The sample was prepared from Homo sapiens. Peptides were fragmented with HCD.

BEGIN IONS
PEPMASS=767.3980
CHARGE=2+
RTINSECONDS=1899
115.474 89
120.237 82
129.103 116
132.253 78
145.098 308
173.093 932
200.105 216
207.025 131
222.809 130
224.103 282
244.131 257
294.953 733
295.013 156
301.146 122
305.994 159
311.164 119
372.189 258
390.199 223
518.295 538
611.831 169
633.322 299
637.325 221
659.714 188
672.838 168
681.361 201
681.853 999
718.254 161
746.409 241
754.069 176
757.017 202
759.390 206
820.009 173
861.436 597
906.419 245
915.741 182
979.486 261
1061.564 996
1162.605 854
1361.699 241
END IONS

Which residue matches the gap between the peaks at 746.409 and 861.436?
The step is 115.027; aspartate (D) has residue mass 115.027 and matches it.

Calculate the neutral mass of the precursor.
1532.781 Da, calculated as (m/z − 1.00728) × 2.

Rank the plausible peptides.
TAAQTSLDIDKNEK
Est. probability: 99%

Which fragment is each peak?
1061.564 = y_9, 173.093 = b_2, 1162.605 = y_10, 861.436 = y_7, 518.295 = y_4, 145.098 = a_2, 633.322 = y_5, 372.189 = b_4, 244.131 = b_3, 1361.699 = y_12, 746.409 = y_6, 390.199 = y_3, 637.325 = y_11-NH3++, 200.105 = AQ internal, 681.361 = y_12++, 672.838 = y_12-NH3++, 129.103 = y_1-H2O

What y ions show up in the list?
y3, y4, y5, y6, y7, y9, y10 and y12.

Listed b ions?
b2, b3 and b4.

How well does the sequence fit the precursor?
Calculated m/z: 767.3914; error: +8.6 ppm.

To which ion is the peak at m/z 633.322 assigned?
The peak at m/z 633.322 is the ion y_5, which here means the last 5 residues (DKNEK), charge 1+.